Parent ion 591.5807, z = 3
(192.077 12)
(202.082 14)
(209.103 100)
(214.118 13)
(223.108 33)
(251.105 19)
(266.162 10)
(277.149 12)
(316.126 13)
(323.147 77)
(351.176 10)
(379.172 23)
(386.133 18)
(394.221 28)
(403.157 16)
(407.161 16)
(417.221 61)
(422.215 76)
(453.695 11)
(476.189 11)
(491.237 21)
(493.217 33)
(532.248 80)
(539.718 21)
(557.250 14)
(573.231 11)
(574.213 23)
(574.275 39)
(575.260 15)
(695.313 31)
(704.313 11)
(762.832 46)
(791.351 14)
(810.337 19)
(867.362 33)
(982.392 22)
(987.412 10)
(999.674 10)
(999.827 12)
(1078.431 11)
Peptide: KHGFM(ox)SSN(deam)GDYDGANR, 98%
Mods: oxidation on M5 and deamidation on N8; Molecular formula: C72H105N23O28S; Calculated monoisotopic mass: 1771.7220 Da; Mass error: -1.0 ppm; Explained intensity: 31%; Backbone bonds with an ion: 8 of 15; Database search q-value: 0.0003; Protein's organism: Saccharomyces cerevisiae; Order not fixed by the main ion series: K1-H2, G3-S6, G13-R16
Peak labels:
  417.221 y4
  532.248 y5 +D
  695.313 y6 +Y
  810.337 y7 +D
  867.362 y8 +G
  982.392 y9 +N(deam)
  266.162 b2 +KH
  704.313 b6
  791.351 b7 +S
  453.695 b8(2+) +N(deam)
  1078.431 b10 +GD
  539.718 b10(2+)

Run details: Organism(s): Saccharomyces cerevisiae. Conditions of this sample: material: affinity pull-down eluate. The sample was digested using trypsin. Measured on Orbitrap Fusion Lumos. Peaks come from MaxQuant's processed lists, in which most multiply charged fragments are given as 1+.